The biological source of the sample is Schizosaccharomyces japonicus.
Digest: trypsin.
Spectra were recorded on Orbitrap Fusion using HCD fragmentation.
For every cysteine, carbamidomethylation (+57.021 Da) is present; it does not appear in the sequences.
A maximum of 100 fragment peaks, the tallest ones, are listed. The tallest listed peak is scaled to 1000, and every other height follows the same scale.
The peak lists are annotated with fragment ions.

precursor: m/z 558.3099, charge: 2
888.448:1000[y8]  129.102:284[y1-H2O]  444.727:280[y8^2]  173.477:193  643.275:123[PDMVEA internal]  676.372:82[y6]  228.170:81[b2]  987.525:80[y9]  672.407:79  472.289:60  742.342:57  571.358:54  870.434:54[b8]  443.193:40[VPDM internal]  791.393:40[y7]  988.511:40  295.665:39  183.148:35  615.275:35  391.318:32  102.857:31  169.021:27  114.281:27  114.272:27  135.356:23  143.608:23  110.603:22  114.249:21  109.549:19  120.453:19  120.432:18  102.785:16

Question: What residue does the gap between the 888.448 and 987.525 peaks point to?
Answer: The difference is 99.077, which corresponds to valine (V), residue mass 99.068.

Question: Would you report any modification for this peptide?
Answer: No.

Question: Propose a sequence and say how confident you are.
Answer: KVPDMVEAVK 99%

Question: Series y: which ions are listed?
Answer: y6, y7, y8 and y9.

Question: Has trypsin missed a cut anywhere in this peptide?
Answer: 1 found, after K1.

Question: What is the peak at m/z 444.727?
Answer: The ion observed at m/z 444.727 is y8^2. It represents the last 8 residues (PDMVEAVK), charge 2+.